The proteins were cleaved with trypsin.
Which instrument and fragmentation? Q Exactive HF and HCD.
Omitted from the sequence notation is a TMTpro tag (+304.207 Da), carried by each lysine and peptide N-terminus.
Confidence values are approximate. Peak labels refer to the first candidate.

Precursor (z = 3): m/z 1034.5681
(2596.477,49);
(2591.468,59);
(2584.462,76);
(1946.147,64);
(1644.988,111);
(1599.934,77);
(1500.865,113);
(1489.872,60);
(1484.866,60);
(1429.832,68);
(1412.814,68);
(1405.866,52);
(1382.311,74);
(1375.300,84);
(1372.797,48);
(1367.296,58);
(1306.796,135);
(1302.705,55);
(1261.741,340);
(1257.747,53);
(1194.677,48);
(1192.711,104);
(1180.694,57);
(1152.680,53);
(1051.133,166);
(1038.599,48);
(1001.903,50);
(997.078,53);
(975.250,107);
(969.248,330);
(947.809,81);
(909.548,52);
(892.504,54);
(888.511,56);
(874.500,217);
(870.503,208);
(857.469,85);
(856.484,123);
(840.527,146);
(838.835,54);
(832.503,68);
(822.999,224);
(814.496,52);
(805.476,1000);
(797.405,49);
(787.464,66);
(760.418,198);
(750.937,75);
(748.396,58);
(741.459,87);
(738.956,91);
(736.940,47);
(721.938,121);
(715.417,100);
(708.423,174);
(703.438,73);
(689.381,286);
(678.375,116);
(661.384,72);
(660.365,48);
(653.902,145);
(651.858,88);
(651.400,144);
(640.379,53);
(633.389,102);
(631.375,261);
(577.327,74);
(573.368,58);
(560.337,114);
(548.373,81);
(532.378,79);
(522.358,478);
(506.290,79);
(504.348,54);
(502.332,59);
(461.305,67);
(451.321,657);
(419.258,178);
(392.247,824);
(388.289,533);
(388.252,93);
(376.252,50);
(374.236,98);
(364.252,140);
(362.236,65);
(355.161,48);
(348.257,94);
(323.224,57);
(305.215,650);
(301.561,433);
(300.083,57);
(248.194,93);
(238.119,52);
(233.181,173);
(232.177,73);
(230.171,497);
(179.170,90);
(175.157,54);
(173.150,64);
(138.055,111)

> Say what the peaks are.
805.48 [y5], 392.25 [b1], 451.32 [y1], 305.22 [tag ion], 522.36 [y2], 1261.74 [b7-H3PO4], 689.38 [b4], 631.38 [b7-H3PO4(2+)], 823.00 [y11-H3PO4(2+)], 874.50 [y6-H3PO4], 760.42 [b5], 708.42 [y4], 653.90 [y7-H3PO4(2+)], 651.40 [y3], 364.25 [a1], 1306.80 [y7-H3PO4], 560.34 [b3], 1500.87 [b10-H3PO4], 1644.99 [y11-H3PO4], 1192.71 [b6], 633.39 [y3-H2O], 715.42 [b9-H3PO4(2+)], 738.96 [y9-H3PO4(2+)], 532.38 [int VK], 1599.93 [b11-H3PO4], 750.94 [b10-H3PO4(2+)], 703.44 [y8-H3PO4(2+)], 661.38 [a4], 1429.83 [b9-H3PO4], 461.31 [a2], 787.46 [y5-H2O], 504.35 [y2-H2O], 1405.87 [y8-H3PO4], 1001.90 [precursor-H3PO4(3+)], 355.16 [int PGEA]

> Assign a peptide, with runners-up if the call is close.
#1 SPAEAKS[+79.9663]PAAVKS[+79.9663]PGEAK: 99%

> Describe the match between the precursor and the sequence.
Since the calculated m/z is 1034.5645, the error works out to +3.5 ppm.